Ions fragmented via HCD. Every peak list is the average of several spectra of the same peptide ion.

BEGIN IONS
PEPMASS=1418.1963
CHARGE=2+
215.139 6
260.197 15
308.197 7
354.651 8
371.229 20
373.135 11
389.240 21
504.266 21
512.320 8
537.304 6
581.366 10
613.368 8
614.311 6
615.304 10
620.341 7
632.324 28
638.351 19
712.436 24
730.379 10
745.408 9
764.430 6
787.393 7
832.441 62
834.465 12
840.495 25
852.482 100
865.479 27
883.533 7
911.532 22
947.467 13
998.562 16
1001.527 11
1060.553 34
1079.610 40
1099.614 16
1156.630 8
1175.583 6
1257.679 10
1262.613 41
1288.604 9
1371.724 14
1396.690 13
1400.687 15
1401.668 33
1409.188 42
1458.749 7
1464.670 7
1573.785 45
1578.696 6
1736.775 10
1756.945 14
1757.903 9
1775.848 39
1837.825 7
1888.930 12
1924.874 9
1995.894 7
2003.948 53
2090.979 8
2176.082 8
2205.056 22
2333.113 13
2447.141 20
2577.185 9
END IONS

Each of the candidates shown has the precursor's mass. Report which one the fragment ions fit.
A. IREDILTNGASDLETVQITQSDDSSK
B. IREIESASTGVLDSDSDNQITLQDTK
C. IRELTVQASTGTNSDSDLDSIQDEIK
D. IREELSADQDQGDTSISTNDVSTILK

Result: C, IRELTVQASTGTNSDSDLDSIQDEIK.

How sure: near certain, 99%
Ion assignments:
215.139 internal LT
260.197 y2
371.229 y3-H2O
373.135 internal QDE
389.240 y3
504.266 y4
512.320 b4
613.368 b5
614.311 y5-H2O
615.304 y5-NH3
632.324 y5
712.436 b6
745.408 y6
787.393 b15++
832.441 y7
840.495 b7
883.533 a8
911.532 b8
947.467 y8
998.562 b9
1060.553 y9
1099.614 b10
1156.630 b11
1175.583 y10
1257.679 b12
1262.613 y11
1288.604 b24++
1371.724 b13
1409.188 p-H2O++
1458.749 b14
1464.670 y13
1573.785 b15
1736.775 y16
1775.848 b17
1837.825 y17
1888.930 b18
1924.874 y18
1995.894 y19
2003.948 b19
2090.979 b20
2447.141 b23